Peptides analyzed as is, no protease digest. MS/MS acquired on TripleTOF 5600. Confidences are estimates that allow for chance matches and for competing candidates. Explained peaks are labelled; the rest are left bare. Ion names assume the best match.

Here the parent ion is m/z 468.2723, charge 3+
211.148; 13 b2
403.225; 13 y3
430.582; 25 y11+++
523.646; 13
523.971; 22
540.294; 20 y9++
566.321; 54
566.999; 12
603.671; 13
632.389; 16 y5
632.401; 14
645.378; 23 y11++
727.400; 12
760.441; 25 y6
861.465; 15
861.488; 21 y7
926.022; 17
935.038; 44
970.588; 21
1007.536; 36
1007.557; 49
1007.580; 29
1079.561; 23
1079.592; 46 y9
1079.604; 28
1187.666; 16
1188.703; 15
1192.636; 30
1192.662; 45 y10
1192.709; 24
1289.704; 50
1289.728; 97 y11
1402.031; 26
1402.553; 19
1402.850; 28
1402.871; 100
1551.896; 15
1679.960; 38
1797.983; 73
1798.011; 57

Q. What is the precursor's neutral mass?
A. 1401.795 Da; that is (m/z − 1.00728) times 3.

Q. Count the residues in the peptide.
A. The peptide has 12 residues.

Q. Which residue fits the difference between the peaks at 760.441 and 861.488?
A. The two peaks differ by 101.047; this matches threonine (T), residue mass 101.048.

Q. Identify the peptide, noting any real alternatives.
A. LPLAFTQKTIDR (prob. 99%)